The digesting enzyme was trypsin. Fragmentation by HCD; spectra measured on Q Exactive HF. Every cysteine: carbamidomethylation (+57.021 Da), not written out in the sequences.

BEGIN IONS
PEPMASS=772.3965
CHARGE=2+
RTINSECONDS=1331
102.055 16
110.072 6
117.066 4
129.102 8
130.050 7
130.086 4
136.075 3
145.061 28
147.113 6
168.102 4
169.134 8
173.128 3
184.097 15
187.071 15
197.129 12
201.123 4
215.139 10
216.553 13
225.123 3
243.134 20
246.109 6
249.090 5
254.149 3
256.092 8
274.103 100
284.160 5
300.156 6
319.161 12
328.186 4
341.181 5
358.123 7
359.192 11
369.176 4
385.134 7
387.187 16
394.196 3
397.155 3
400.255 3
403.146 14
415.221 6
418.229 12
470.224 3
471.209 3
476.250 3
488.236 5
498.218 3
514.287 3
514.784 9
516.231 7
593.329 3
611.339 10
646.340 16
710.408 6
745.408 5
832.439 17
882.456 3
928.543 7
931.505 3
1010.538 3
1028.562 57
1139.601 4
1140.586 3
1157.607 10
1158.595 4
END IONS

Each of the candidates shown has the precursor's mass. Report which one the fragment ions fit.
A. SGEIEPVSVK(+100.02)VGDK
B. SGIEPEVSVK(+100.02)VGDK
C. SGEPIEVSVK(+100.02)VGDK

It is A, SGEIEPVSVK(+100.02)VGDK. Matched b and y ions stand at 14 for A, 10 for B and 9 for C.

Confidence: 99%
Fragment ions: y1 147.113 | y3 319.161 | y4 418.229 | y5 646.340 | y6 745.408 | y7 832.439 | y8 931.505 | y9 1028.562 | y9^2 514.784 | y10 1157.607 | b2 145.061 | b3 274.103 | b4 387.187 | b5 516.231 | y1-18 129.102 | y1-17 130.086 | y10-18 1139.601 | y10-17 1140.586 | b3-18 256.092 | b4-18 369.176 | b5-18 498.218 | a2 117.066 | a3 246.109 | a4 359.192 | a5 488.236 | PV-28 internal 169.134 | GE internal 187.071 | PV internal 197.129 | EI-28 internal 215.139 | EI-18 internal 225.123 | EI internal 243.134 | PVS internal 284.160 | GEI internal 300.156 | VK(+100.02) internal 328.186 | SVK(+100.02) internal 415.221 | VSVK(+100.02) internal 514.287 | PVSVK(+100.02) internal 611.339 | PVSVK(+100.02)V internal 710.408 | imm(E) 102.055